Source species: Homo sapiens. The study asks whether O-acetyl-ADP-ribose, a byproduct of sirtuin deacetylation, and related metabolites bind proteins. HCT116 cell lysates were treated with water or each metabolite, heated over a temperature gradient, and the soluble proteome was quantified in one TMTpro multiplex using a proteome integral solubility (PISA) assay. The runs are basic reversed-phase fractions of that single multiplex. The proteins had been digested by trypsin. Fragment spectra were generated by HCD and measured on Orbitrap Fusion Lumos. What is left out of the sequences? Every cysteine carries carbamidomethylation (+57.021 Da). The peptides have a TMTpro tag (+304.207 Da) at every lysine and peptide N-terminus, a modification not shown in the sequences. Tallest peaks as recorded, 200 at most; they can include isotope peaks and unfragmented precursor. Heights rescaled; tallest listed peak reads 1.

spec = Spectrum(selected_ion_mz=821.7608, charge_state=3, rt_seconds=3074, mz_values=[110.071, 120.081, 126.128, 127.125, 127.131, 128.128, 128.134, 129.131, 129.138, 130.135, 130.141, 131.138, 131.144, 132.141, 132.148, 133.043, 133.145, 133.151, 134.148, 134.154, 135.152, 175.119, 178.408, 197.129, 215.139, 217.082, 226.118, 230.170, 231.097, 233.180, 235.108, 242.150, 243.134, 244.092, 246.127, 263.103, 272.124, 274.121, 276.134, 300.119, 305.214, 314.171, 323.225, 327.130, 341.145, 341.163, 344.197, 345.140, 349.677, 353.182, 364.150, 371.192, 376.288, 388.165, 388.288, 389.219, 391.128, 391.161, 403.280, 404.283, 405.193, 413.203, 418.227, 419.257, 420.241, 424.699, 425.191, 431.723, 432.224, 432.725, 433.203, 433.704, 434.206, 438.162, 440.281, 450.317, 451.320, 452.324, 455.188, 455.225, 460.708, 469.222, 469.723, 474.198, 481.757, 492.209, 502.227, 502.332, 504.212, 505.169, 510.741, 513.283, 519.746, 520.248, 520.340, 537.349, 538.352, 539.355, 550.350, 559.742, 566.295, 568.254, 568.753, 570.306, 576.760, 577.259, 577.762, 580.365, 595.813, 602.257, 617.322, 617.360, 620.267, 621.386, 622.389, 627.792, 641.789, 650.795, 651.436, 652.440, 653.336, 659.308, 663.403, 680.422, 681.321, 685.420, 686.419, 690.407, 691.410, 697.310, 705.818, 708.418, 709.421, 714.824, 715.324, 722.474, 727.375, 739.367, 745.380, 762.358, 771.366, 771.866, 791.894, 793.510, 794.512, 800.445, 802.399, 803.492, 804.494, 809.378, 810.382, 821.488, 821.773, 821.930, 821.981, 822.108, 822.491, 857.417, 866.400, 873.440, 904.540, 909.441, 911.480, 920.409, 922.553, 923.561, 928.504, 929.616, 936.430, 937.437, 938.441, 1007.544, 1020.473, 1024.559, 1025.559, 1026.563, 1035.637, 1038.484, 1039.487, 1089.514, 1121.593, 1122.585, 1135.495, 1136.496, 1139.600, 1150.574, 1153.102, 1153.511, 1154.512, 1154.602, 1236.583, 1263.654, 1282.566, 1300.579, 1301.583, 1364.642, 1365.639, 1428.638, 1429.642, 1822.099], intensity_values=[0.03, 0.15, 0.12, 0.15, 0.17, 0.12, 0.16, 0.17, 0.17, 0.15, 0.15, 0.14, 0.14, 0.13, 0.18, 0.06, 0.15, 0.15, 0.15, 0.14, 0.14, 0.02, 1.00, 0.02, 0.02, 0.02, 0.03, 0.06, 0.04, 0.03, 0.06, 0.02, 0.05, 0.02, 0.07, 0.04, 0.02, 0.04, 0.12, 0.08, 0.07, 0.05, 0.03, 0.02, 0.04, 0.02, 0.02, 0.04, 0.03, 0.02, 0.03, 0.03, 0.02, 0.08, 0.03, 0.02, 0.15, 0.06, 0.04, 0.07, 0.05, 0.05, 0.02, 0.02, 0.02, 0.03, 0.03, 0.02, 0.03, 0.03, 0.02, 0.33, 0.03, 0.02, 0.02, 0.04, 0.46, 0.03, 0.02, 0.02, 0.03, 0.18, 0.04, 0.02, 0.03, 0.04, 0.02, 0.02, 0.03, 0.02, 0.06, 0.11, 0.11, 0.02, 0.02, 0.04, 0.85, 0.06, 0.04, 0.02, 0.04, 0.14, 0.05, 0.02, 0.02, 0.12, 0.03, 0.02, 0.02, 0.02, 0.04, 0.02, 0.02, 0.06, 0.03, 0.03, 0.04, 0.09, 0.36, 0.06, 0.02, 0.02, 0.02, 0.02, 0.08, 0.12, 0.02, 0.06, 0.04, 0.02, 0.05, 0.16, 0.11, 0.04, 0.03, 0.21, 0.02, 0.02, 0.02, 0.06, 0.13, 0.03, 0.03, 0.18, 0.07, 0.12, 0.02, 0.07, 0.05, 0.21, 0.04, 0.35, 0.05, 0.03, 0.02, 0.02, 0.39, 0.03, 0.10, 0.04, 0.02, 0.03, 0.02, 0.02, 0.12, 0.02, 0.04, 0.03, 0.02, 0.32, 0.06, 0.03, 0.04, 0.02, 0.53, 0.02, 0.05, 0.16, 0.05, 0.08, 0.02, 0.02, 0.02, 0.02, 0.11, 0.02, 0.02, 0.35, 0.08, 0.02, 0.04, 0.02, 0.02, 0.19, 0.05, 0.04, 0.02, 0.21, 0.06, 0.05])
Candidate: NM[Oxidation]DQGATDFQIEAAISK
Confidence: 99%
Chemical formula: C93[13C]14H173N23[15N]4O36S; Mass error: -0.1 ppm; Bonds covered: 16 of 16; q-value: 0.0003; Termini: one end was not made by the enzyme; Order taken from the database: none
Annotated peaks: y1 (451.320); y2 (538.352); y3 (651.436); y4 (722.474); y5 (793.510); y6 (922.553); y7 (1035.637); b1 (419.257); b2 (566.295); b3 (681.321); b4 (809.378); b5 (866.400); b6 (937.437); b7 (1038.484); b8 (1153.511); b9 (1300.579); b10 (1428.638); y2-H2O (520.340); y6-H2O (904.540); b3-CH4SO (617.322); b4-CH4SO (745.380); b5-CH4SO (802.399); b6-CH4SO (873.440); b6-NH3 (920.409); b7-H2O (1020.473); b8-CH4SO (1089.514); b8-H2O (1135.495); b9-CH4SO (1236.583); b9-H2O (1282.566); b10-CH4SO (1364.642); a6 (909.441); internal-EAA (272.124); internal-IEA (314.171); internal-GATD (345.140); internal-QIE-H2O (353.182); internal-TDF (364.150); internal-QIE (371.192); internal-FQI (389.219); internal-M[Oxidation]DQ (391.128); internal-DFQ (391.161); internal-TDFQ (492.209); Imm-F (120.081); tag ion (305.214); reporter (126.128); reporter (127.125); reporter (127.131); reporter (128.128); reporter (128.134); reporter (129.131); reporter (129.138); reporter (130.135); reporter (130.141); reporter (131.138); reporter (131.144); reporter (132.141); reporter (132.148); reporter (133.145); reporter (133.151); reporter (134.148); reporter (134.154); reporter (135.152); y1 13C (452.324); y2 13C (539.355); y3 13C (652.440); y5 13C (794.512); b4 13C (810.382); y6 13C (923.561); b6 13C (938.441); b7 13C (1039.487); b8-H2O 13C (1136.496); b8 13C (1154.512); b9 13C (1301.583); b10-CH4SO 13C (1365.639); b10 13C (1429.642)